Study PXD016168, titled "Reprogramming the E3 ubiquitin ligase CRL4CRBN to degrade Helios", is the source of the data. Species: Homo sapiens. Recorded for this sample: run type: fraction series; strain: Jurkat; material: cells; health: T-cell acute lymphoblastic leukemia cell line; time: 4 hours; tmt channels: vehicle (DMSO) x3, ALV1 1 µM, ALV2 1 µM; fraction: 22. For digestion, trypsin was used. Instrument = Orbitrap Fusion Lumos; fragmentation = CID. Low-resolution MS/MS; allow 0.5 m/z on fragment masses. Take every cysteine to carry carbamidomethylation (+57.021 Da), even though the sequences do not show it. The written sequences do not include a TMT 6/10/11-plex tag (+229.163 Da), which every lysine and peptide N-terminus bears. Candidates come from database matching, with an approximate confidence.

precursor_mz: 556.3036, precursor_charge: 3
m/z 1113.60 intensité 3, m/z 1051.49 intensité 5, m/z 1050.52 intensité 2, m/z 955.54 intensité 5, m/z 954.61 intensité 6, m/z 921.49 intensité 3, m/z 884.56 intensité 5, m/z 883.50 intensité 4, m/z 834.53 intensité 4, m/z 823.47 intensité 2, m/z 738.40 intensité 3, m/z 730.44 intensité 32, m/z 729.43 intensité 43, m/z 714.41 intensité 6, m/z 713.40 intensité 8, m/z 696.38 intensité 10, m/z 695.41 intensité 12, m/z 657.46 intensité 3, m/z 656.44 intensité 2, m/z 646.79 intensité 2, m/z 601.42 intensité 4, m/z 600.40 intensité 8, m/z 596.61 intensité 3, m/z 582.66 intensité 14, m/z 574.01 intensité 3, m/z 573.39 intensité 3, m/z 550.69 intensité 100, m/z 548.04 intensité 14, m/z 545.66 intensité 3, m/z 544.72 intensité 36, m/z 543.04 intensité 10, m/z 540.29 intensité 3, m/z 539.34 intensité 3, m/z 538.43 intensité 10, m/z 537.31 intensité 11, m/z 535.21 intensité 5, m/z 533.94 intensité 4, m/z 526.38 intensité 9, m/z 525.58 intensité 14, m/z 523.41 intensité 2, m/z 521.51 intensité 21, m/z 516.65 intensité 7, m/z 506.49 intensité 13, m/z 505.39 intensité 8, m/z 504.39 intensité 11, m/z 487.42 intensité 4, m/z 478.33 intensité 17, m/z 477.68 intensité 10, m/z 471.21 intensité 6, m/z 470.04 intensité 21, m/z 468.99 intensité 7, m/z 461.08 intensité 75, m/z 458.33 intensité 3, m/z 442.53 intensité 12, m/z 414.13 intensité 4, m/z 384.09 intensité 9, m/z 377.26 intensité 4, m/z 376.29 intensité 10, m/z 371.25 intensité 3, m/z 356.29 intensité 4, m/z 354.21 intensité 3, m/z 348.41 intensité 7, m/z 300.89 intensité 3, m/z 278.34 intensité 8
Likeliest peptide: QLEEPGAGTPSPVR
ID confidence: 0.99
Mods: only the fixed ones; Formula: C69[13C]4H120N19[15N]O24; Calculated monoisotopic mass: 1665.8889 Da; Backbone bonds with an ion: 8 of 13; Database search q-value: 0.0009
Assigned peaks: 278.34 = y5++, 354.21 = y3-NH3+, 371.25 = y3+, 442.53 = b6++, 458.33 = y4+, 470.04 = y10++, 477.68 = b7++, 506.49 = b8++, 537.31 = y5-H2O+, 548.04 = b9-H2O++, 550.69 = parent-H2O+++, 600.40 = b3+, 601.42 = b3+ iso1, 656.44 = y6+, 695.41 = y7-H2O+, 713.40 = y7+, 729.43 = b4+, 883.50 = b6+, 954.61 = b7+